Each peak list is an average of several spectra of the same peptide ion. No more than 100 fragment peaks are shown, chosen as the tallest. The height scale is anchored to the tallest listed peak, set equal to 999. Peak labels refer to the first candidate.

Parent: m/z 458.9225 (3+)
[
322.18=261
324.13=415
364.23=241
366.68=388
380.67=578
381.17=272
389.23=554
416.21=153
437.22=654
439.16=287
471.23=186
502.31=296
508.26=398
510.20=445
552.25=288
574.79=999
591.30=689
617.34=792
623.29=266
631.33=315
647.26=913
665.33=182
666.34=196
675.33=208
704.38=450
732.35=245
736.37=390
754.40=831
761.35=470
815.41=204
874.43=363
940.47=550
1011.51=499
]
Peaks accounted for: y3 +LEK (389.23), y4 +I (502.31), y5 +D (617.34), y6 +H (754.40), y7 +W (940.47), y8 +A (1011.51), y9^2 +H (574.79), y10^2 +L (631.33), b3 +LLH (364.23), b7^2 (437.22), internal-LHA (322.18), internal-WHD (439.16), internal-DILE (471.23), internal-LHAW (508.26), internal-AWHD (510.20), internal-WHDI (552.25)
Call: LLHAWHDILEK
Confidence: 99%
Modifications: none
Molecular formula: C65H99N17O16
Calculated monoisotopic mass: 1373.7456 Da
Matched intensity: 54%
Bond coverage: 8 of 10
Order taken from the database: L9-K11

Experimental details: Origin (species): Zea mays. Fragmentation technique: CID.